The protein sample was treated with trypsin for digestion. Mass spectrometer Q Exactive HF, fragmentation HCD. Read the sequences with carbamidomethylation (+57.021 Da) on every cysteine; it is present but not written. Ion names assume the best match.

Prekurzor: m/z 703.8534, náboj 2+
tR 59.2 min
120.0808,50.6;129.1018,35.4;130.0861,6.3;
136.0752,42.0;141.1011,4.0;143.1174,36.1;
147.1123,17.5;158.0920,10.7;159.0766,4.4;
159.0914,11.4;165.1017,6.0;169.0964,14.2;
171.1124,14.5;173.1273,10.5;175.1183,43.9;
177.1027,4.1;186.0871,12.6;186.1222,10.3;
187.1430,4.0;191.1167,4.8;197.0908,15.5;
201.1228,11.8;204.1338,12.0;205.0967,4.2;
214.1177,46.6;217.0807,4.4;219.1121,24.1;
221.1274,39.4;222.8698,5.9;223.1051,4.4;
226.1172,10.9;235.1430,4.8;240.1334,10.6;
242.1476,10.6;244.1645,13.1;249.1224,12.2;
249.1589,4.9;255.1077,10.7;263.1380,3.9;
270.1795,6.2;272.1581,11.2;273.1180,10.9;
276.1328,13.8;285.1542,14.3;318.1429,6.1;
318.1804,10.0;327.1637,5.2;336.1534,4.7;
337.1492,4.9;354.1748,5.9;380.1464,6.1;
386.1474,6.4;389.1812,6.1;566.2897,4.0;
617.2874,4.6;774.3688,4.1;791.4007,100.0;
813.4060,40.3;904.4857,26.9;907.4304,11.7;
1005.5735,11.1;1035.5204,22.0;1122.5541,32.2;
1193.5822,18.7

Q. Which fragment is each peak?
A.
ion	m/z
imm. Y	136.0752
y1-NH3	158.0920
internal AS	159.0766
y1	175.1183
internal NA	186.0871
a2	186.1222
b2-NH3	197.0908
b2	214.1177
internal PQ	226.1172
y2-NH3	273.1180
b3	285.1542
b4-H2O	354.1748
internal PQY	389.1812
y4	566.2897
internal PQYID	617.2874
y6-NH3	774.3688
y6	791.4007
y7	904.4857
y8	1035.5204
y9	1122.5541
y10	1193.5822

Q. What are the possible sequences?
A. VNASMLPQYIDR
Chance of being right: 0.99

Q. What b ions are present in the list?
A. b2 and b3.

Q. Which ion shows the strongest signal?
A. m/z 791.4007 is assigned as y6, that is, the last 6 residues (PQYIDR), charge 1+.